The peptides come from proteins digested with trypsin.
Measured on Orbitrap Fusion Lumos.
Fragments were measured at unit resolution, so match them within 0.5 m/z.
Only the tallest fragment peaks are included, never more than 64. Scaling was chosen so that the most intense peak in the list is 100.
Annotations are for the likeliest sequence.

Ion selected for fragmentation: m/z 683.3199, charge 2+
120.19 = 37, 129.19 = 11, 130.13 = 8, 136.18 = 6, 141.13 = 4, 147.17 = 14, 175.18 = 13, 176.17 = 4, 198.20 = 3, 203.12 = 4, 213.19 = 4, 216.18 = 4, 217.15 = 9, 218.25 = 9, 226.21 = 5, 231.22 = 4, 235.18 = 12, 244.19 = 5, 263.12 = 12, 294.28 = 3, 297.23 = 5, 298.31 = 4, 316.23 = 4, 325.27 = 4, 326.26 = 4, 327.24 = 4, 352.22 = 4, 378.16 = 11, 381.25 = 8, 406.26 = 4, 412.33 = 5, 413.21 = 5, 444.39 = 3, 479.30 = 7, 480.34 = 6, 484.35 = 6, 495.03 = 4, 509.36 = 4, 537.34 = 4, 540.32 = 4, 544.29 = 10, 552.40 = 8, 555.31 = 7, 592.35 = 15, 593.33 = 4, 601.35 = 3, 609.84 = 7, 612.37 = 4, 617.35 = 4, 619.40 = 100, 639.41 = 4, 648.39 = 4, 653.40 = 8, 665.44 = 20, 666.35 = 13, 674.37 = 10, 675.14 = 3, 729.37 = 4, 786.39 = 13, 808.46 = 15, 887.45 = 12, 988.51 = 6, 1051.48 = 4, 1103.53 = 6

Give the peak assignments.
147.17 (y(1) +K) | 381.25 (y(3) +YA) | 544.29 (y(4) +Y) | 729.37 (y(5) +K[Carbamidomethyl]) | 786.39 (y(6) +G) | 887.45 (y(7) +T) | 444.39 (y(7)^2) | 988.51 (y(8) +T) | 1103.53 (y(9) +D) | 609.84 (y(10)^2 +D) | 263.12 (b(2) +FD) | 378.16 (b(3) +D) | 479.30 (b(4) +T) | 129.19 (y(1)-18) | 619.40 (b(6)-18) | 235.18 (a(2)) | 674.37 (precursor-18^2) | 136.18 (immonium Y)

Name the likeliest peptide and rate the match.
FDDTTGK[Carbamidomethyl]YYAK
Confidence in the match: 0.90

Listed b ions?
b2, b3 and b4.